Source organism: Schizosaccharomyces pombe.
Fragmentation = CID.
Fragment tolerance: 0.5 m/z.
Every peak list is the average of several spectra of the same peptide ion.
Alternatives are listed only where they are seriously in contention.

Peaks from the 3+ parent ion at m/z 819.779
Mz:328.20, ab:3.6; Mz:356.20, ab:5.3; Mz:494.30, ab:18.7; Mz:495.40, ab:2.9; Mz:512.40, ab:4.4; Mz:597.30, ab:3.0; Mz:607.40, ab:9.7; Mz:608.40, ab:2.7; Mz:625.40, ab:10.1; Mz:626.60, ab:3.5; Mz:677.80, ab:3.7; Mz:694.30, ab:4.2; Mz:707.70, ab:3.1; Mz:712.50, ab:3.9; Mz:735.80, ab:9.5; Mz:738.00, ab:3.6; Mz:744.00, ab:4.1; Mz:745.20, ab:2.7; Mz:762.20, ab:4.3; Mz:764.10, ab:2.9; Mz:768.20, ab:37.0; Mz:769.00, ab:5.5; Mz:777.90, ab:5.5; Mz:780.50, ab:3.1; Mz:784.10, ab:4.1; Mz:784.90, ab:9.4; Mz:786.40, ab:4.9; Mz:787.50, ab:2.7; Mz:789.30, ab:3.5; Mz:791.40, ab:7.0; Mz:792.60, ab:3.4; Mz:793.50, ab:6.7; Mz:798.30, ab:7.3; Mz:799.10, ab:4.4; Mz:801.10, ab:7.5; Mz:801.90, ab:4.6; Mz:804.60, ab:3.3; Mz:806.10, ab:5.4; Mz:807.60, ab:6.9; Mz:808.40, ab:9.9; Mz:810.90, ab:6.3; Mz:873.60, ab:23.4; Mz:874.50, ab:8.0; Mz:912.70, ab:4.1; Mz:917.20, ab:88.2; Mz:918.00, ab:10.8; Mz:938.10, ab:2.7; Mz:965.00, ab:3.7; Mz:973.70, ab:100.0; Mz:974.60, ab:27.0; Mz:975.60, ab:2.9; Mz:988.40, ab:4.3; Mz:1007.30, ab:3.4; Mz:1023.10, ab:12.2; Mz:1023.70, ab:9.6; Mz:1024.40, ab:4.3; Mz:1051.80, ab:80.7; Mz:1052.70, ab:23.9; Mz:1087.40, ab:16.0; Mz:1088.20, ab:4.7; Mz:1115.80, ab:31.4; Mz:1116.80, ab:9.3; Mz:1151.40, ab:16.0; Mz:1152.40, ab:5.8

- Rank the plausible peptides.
  GVAGAGVLSIYDQVQLLM(ox)FGKKF 99%

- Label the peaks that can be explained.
  b5 = 356.20 | b7-H2O = 494.30 | b7-H2O M+1 = 495.40 | b7 = 512.40 | b8-H2O or b13-H2O++ = 607.40 | b8 = 625.40 | b8 M+1 = 626.60 | b9 = 712.50 | y12++ = 735.80 | y21+++ = 768.20 | y14++ = 873.60 | y15++ = 917.20 | y16++ = 973.70 | b11 = 988.40 | y17++ = 1023.10 | y18++ = 1051.80 | y19++ = 1087.40 | y20++ = 1115.80 | y21++ = 1151.40

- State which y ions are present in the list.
  y12, y14, y15, y16, y17, y18, y19, y20 and y21.

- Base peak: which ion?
  The peak at m/z 973.70 comes from y16++, that is, the last 16 residues (LSIYDQVQLLMFGKKF), charge 2+.